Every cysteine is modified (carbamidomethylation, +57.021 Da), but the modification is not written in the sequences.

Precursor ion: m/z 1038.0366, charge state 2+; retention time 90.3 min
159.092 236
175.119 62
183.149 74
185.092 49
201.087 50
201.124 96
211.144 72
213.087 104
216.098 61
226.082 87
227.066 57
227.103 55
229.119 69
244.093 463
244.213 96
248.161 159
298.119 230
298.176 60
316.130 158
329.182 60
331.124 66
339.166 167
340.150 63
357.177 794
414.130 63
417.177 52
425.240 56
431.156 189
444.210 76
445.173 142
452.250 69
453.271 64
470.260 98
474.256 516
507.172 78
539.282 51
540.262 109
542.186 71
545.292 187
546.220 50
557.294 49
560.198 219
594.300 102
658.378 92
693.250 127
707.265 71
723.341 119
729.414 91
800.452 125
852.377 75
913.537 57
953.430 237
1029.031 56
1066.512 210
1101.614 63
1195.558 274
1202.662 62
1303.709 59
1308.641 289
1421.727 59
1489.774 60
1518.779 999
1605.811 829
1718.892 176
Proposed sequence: QDLISPILEITEESFNAR - 99%
Elemental formula: C91H147N23O32
Monoisotopic mass: 2074.0582 Da
Share of listed intensity explained: 62%
Protein match: Sec7 domain protein (EHI_024590, C4M0K1)
Organism: Entamoeba histolytica
Order not fixed by the main ion series: Q1-D2, S14-A17
Fragment matches:
175.119,y1
183.149,internal PI-28
185.092,internal SP
201.124,internal IS
211.144,internal PI
216.098,a2
226.082,b2-18
227.066,b2-17
229.119,internal DL
244.093,b2
298.176,internal ISP
329.182,a3
339.166,b3-18
340.150,b3-17
357.177,b3
452.250,b4-18
453.271,internal PILE
470.260,b4
539.282,b5-18
540.262,b5-17
557.294,b5
594.300,y5
723.341,y6
852.377,y7
953.430,y8
1029.031,p-18^2
1066.512,y9
1195.558,y10
1308.641,y11
1421.727,y12
1518.779,y13
1605.811,y14
1718.892,y15

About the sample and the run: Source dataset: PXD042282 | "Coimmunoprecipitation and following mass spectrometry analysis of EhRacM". Sampled organism(s): Entamoeba histolytica HM-1:IMSS. Sample conditions: strain: HM-1:IMSS; material: trophozoites; genotype: empty vector (pEhEx-HA mock); treatment: DSP crosslinking; medium: BIS medium; extract: anti-HA co-immunoprecipitation eluate. Protease: trypsin. These spectra were measured on Orbitrap Fusion Lumos.